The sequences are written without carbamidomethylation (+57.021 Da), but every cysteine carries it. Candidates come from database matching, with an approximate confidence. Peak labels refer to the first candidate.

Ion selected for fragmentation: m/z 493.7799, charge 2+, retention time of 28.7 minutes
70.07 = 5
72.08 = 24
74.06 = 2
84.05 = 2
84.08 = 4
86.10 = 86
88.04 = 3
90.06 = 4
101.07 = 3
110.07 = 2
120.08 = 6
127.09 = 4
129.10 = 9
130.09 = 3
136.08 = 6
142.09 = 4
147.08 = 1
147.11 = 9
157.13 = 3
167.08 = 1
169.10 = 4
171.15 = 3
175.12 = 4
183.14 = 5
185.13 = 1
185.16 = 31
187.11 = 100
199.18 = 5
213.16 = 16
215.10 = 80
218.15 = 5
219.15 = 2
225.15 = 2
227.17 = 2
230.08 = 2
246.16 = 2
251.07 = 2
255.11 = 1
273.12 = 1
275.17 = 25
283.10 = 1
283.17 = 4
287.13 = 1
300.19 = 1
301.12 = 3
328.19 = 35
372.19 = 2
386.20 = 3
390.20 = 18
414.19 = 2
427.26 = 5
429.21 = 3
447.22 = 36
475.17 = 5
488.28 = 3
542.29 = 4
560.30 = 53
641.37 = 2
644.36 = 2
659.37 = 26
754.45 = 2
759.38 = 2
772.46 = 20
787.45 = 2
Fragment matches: 147.11 y1 +K | 218.15 y2 +A | 275.17 y3 +G | 390.20 y4 +D | 447.22 y5 +G | 560.30 y6 +I | 659.37 y7 +V | 772.46 y8 +L | 215.10 b2 +DV | 328.19 b3 +L | 427.26 b4 +V | 129.10 y1-H2O | 130.09 y1-NH3 | 372.19 y4-H2O | 429.21 y5-H2O | 542.29 y6-H2O | 641.37 y7-H2O | 754.45 y8-H2O | 88.04 a1 | 187.11 a2 | 300.19 a3 | 185.16 internal-VL-CO | 213.16 internal-VL | 230.08 internal-GDG | 301.12 internal-GDGA | 72.08 Imm-V | 84.08 Imm-K-NH3 | 86.10 Imm-L/I
Interpretation: DVLVIGDGAK
ID confidence: almost certain, 99%
Formula: C43H75N11O15 | Matched intensity: 86% | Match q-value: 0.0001 | Source protein: Cell shape determination protein CcmA (MXAN_7475, Q1CVJ5)

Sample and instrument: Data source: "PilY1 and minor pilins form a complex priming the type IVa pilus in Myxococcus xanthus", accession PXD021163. In terms of species, the sample is from Myxococcus xanthus DK 1622. Conditions of this sample: strain: DK1622 derivative. Protein cleavage by trypsin. The spectra were recorded on Q Exactive.